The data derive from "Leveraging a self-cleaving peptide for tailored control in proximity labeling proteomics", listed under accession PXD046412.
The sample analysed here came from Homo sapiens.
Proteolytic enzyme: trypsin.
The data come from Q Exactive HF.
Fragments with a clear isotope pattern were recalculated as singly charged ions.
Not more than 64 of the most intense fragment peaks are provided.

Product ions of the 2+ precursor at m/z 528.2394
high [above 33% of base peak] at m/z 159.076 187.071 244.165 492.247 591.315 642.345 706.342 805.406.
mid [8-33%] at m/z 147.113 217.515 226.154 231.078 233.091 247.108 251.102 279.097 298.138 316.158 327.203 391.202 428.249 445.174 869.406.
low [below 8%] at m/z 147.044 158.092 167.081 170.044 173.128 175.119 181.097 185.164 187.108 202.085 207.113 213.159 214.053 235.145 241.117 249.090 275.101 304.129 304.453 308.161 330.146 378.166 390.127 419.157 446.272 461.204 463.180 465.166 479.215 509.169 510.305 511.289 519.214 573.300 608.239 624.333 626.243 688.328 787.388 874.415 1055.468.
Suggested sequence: GEYDVTM(ox)PK - confident
PTMs: oxidation on M7; Mass error: +0.1 ppm; Backbone bonds with an ion: 7 of 8; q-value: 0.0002; Taxon: Homo sapiens; Neutral mass: 1054.464 Da; Order not fixed by the main ion series: G1-E2
Fragment matches: 147.11: y1; 244.17: y2; 391.20: y3; 492.25: y4; 591.32: y5; 706.34: y6; 869.41: y7; 187.07: b2; 226.15: y2-H2O; 327.20: y3-CH4SO; 428.25: y4-CH4SO; 573.30: y5-H2O; 642.35: y6-CH4SO; 688.33: y6-H2O; 805.41: y7-CH4SO; 159.08: a2; 1055.47: prec; 231.08: internal TM(ox)-H2O; 249.09: internal TM(ox); 251.10: internal YD-CO; 279.10: internal YD; 378.17: internal YDV; 479.22: internal YDVT